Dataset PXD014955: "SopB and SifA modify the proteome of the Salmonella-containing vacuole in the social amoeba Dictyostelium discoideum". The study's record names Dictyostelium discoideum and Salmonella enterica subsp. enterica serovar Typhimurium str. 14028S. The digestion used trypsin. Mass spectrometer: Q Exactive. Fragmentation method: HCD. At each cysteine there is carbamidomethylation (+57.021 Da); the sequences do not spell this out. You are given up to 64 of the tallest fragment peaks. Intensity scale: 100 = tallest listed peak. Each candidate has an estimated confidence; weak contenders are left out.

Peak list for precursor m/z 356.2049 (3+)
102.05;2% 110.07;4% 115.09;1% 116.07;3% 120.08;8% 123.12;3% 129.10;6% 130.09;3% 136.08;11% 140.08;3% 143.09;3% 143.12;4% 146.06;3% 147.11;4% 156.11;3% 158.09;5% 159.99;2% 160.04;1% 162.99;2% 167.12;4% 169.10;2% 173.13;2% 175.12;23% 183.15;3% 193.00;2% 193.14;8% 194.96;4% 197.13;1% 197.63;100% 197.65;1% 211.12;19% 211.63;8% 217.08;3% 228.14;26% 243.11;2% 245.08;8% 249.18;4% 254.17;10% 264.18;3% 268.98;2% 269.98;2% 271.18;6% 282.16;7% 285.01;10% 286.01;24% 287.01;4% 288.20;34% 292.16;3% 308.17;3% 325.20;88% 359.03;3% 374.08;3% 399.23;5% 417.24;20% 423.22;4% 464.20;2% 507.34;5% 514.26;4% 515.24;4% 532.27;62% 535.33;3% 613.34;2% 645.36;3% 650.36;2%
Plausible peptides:
  ARPPIDELR | confident
Modifications: none | Chemical formula: C46H79N15O14 | Error: -0.2 ppm | Intensity explained: 56% | Bonds covered: 7 of 8 | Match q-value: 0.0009 | Precursor neutral mass: 1065.593 Da | Order not shown by the fragments: A1-R2
Explained peaks: 102.05 [imm E], 158.09 [y1-NH3+], 175.12 [y1+], 211.12 [b2-NH3+], 211.63 [b4++], 217.08 [internal-DE-CO], 228.14 [b2+], 245.08 [internal-DE], 271.18 [y2-NH3+], 288.20 [y2+], 308.17 [b3-NH3+], 325.20 [b3+], 399.23 [y3-H2O+], 417.24 [y3+], 423.22 [internal-PPID], 507.34 [a5+], 514.26 [y4-H2O+], 515.24 [y4-NH3+], 532.27 [y4+], 535.33 [b5+], 645.36 [y5+], 650.36 [b6+]